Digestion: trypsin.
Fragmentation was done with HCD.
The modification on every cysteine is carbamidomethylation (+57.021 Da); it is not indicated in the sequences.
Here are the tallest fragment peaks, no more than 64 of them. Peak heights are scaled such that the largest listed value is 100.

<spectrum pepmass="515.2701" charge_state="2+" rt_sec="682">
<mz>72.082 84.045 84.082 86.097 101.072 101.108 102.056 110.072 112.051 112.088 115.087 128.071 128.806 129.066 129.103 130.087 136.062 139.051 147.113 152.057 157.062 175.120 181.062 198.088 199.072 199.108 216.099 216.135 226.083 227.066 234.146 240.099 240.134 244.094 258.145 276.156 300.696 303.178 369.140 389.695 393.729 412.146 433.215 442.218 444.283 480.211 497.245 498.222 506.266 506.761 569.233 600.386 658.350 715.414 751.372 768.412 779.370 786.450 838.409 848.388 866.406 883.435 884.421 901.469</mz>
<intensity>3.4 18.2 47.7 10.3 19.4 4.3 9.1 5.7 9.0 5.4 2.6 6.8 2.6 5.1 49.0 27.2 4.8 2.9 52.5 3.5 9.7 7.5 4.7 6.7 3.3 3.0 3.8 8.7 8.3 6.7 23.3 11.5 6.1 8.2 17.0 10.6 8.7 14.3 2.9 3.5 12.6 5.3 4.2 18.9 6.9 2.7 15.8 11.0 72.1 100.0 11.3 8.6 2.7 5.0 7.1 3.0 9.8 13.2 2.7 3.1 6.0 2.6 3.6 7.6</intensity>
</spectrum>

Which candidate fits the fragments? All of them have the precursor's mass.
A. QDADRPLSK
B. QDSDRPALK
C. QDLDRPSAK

A, namely QDADRPLSK.

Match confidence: near certain
Fragment ions: p-NH3++ (506.761) | p-H2O++ (506.266) | y1+ (147.113) | y1-H2O+ (129.103) | immonium K-NH3 (84.082) | y1-NH3+ (130.087) | y2+ (234.146) | a1+ (101.072) | b8++ (442.218) | immonium Q-NH3 (84.045) | y7+ (786.450) | y7++ (393.729) | b5-NH3+ (569.233) | immonium L/I (86.097) | b7-NH3+ (779.370) | y2-H2O+ (216.135) | y5++ (300.696) | y5+ (600.386) | b2-H2O+ (226.083) | b2+ (244.094) | y8+ (901.469) | y4+ (444.283) | b2-NH3+ (227.066) | b8-NH3+ (866.406) | immonium R-NH3 (112.088) | b4-H2O+ (412.146) | y6+ (715.414) | immonium K (101.108) | b8-H2O++ (433.215) | a2+ (216.099) | b7-H2O++ (389.695) | b8+ (883.435)